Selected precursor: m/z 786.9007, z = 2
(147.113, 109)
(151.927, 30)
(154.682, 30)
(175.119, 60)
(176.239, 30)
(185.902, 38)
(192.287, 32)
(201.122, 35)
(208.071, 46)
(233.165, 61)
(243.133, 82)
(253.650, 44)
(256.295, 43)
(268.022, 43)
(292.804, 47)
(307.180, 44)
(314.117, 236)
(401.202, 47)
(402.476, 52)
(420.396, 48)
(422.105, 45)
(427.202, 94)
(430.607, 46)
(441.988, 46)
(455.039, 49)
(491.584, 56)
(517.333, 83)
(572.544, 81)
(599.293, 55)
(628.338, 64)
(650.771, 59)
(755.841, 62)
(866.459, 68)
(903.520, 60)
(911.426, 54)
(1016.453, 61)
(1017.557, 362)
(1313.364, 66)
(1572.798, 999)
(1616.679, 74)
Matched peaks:
y(1)+ +K: 147.113
y(4)+ +KLE: 517.333
y(8)+: 903.520
y(9)+ +N: 1017.557
b(3)+ +(pyro)-QAM: 314.117
b(4)+ +L: 427.202
precursor+: 1572.798
Interpretation: (pyro)-QAMLENASDIKLEK (prob. 90%)
Mass error: +0.2 ppm
Backbone bonds with an ion: 6 of 13
Source protein: ATP-binding cassette sub-family F member 1 (Abcf1, Q6P542)
Residues: 287-300
Observed mass: 1571.787 Da

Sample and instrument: Sample species: Mus musculus. The sample: material: RNA pull-down eluate from differentiated neuronal cell lysate; extract: desthiobiotinylated RNA affinity purification. Enzymatic digestion was performed using trypsin. MS instrument: Q Exactive HF. Fragment peaks have been charge-reduced to 1+ wherever their charge could be determined.